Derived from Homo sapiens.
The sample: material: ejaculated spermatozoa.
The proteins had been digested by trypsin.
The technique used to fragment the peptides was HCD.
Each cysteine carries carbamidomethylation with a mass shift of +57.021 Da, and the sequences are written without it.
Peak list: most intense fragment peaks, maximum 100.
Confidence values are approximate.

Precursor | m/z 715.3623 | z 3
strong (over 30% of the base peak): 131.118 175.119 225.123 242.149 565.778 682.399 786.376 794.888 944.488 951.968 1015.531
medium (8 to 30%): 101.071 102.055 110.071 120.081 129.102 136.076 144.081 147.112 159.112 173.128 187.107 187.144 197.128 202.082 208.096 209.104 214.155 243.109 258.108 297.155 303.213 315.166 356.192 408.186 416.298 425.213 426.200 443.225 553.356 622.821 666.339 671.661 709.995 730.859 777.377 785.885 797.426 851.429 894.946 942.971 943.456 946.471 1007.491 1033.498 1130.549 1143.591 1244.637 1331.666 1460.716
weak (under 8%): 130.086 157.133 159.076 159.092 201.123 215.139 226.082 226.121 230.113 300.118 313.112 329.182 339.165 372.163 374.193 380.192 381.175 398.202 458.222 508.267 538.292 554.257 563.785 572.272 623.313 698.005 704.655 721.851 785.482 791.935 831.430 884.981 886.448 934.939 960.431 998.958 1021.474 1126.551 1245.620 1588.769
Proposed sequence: LQNSIQESTQAFDEHLKR
Reliability: 99%
Modified residues: none; Elemental formula: C91H146N28O32; Mass error: -0.3 ppm; Backbone bonds with an ion: 16 of 17; Source protein: Cilia- and flagella-associated protein 43 (CFAP43, Q8NDM7); Organism: Homo sapiens; Neutral mass: 2143.065 Da; Order taken from the database: L1-Q2
Assigned peaks: 101.071 (Imm-Q), 102.055 (Imm-E), 110.071 (Imm-H), 120.081 (Imm-F), 173.128 (int. SI-CO), 175.119 (y1), 201.123 (int. SI), 202.082 (int. NS), 214.155 (a2), 225.123 (b2-NH3), 230.113 (int. TQ), 242.149 (b2), 243.109 (int. QN), 258.108 (int. QE), 297.155 (int. NSI-H2O), 303.213 (y2), 315.166 (int. NSI), 329.182 (int. SIQ), 339.165 (b3-NH3), 356.192 (b3), 380.192 (int. EHL), 416.298 (y3), 425.213 (b4-H2O), 426.200 (b4-NH3), 443.225 (b4), 458.222 (int. SIQE), 508.267 (y8^2), 553.356 (y4), 563.785 (y9-NH3^2), 622.821 (y10^2), 666.339 (y11^2), 682.399 (y5), 721.851 (y12-H2O^2), 730.859 (y12^2), 785.885 (y13-H2O^2), 786.376 (y13-NH3^2), 794.888 (y13^2), 797.426 (y6), 851.429 (y14^2), 894.946 (y15^2), 942.971 (y16-H2O^2), 943.456 (y16-NH3^2), 944.488 (y7), 951.968 (y16^2), 1007.491 (y17-NH3^2), 1015.531 (y8), 1143.591 (y9), 1244.637 (y10), 1331.666 (y11), 1460.716 (y12), 1588.769 (y13)